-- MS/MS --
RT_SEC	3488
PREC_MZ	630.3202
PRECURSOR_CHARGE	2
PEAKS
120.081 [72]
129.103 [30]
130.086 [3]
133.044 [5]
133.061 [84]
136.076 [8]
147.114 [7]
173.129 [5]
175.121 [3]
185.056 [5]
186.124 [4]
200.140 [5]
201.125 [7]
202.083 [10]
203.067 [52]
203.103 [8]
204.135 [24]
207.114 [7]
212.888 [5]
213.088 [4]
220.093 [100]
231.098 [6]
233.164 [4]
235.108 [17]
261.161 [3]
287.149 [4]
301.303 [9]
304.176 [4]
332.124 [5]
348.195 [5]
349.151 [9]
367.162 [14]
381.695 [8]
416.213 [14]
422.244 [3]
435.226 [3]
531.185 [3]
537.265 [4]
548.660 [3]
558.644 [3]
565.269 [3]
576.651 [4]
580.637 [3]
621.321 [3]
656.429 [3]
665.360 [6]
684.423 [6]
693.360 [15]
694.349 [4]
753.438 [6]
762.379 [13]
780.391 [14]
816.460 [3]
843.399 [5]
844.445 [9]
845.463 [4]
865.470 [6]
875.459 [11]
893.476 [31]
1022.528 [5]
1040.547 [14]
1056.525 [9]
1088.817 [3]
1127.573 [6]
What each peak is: 133.061 is y1+ | 220.093 is y2+ | 367.162 is y3+ | 200.140 is b2+ | 537.265 is b5+ | 693.360 is b7+ | 780.391 is b8+ | 893.476 is b9+ | 1040.547 is b10+ | 1127.573 is b11+ | 202.083 is y2-H2O+ | 203.067 is y2-NH3+ | 349.151 is y3-H2O+ | 762.379 is b8-H2O+ | 381.695 is b8-H2O++ | 875.459 is b9-H2O+ | 1022.528 is b10-H2O+ | 665.360 is a7+ | 173.129 is int. SL-CO | 201.125 is int. SL | 207.114 is int. FS-CO | 233.164 is int. LF-CO | 235.108 is int. FS | 261.161 is int. LF | 348.195 is int. SLF | 435.226 is int. SLFS | 120.081 is immonium F | 136.076 is immonium Y
ID: KASYSGVSLFSN - 99%
Mods: none
Molecular formula: C56H86N14O19
Calculated mass: 1258.6194 Da
Precursor error: +5.1 ppm
Cleavages seen: 7 of 11
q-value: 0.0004
Source protein: Decorin (DCN, P07585)
Residues: 321-332
Observed mass: 1258.626 Da
Peptide ends: one end was not made by the enzyme
Order taken from the database: K1-A2, S3-S5, G6-V7

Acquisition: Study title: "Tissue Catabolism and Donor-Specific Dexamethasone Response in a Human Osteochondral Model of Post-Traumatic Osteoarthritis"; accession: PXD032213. organism=Homo sapiens. The sample: material: articular cartilage; clinical group: normal (Collins grade 0-1); treatment: no treatment; time: 21 days culture; medium: low-glucose phenol red-free DMEM. Digestion of the proteins employed trypsin. Acquisition: HCD on Q Exactive HF-X.